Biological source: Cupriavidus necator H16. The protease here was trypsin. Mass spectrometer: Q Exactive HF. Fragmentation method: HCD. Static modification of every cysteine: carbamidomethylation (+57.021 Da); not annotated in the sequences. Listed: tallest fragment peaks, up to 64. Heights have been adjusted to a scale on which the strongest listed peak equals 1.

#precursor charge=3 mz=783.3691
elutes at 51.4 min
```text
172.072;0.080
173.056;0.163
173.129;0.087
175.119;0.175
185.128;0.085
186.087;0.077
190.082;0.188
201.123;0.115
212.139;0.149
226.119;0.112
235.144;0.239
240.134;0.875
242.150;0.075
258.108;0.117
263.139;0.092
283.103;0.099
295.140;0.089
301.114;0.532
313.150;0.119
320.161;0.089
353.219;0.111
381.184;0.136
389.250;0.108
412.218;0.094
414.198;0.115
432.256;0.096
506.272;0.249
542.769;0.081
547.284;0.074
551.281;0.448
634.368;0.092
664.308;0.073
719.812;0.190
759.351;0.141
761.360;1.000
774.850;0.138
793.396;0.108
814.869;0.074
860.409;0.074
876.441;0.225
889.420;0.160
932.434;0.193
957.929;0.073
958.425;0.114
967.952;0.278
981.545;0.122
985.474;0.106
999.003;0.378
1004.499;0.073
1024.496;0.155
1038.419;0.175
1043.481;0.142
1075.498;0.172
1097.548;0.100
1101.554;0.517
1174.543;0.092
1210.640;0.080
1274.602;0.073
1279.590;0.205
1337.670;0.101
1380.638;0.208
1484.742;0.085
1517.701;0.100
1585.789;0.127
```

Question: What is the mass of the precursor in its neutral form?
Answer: From (m/z − 1.00728) × 3 we get 2347.085 Da.

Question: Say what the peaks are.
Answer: y1 +R = 175.119 | y3 +TL = 389.250 | y5 +CD = 664.308 | y6 +P = 761.360 | y6 2+ = 381.184 | y7 +Q = 889.420 | y8 +W = 1075.498 | y10 +GF = 1279.590 | y11 +T = 1380.638 | y12 +H = 1517.701 | y12 2+ = 759.351 | y15 2+ +AFQ = 932.434 | y16 2+ +A = 967.952 | y17 2+ +L = 1024.496 | b2 +DG = 173.056 | b3 +Q = 301.114 | b4 +L = 414.198 | y13-NH3 2+ = 814.869 | b3-H2O = 283.103 | parent 2+ = 1174.543

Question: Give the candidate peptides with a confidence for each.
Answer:
* DGQLAAFQHTGFWQPCDTLR | 99%

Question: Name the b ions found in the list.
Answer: b2, b3 and b4.

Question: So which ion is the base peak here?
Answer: The ion observed at m/z 761.360 is y6. It represents the last 6 residues (PCDTLR), charge 1+.

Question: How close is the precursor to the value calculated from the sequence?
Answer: We calculate m/z 783.3674, so the error is +2.2 ppm.